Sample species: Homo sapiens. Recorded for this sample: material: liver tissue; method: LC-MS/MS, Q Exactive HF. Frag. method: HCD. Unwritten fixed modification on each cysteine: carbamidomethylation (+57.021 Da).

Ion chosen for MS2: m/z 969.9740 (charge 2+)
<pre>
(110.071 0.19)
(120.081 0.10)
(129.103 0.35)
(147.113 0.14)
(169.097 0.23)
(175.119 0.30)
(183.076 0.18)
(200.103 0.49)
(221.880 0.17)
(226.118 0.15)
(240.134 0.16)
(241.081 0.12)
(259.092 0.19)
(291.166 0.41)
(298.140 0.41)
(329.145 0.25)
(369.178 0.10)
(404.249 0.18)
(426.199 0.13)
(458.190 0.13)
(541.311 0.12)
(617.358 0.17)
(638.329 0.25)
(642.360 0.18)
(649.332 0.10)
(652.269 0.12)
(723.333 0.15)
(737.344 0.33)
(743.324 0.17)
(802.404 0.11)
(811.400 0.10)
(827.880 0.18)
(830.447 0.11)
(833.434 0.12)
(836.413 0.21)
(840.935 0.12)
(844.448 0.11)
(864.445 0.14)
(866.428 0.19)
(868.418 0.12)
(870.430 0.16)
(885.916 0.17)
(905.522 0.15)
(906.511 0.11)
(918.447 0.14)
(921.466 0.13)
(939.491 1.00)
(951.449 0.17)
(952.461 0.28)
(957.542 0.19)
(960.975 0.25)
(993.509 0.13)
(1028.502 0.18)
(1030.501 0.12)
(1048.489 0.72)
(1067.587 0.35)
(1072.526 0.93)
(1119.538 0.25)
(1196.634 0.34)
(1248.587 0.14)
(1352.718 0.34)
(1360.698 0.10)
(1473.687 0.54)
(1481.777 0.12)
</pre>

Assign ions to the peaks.
immonium H = 110.071, y1-H2O = 129.103, y1 = 147.113, b2-NH3 = 183.076, b2 = 200.103, y3 = 291.166, internal PAE = 298.140, b3 = 329.145, y4 = 404.249, b4 = 458.190, y5 = 541.311, y6 = 642.360, internal PAETHL = 649.332, b7 = 743.324, b16^2 = 868.418, y16^2 = 870.430, y9 = 939.491, precursor-H2O^2 = 960.975, y10 = 1067.587, y11 = 1196.634, y13 = 1352.718, y14 = 1481.777

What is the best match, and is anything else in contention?
AQEEEGVEKPAETHLSGK
Confidence in the match: very strong, 99%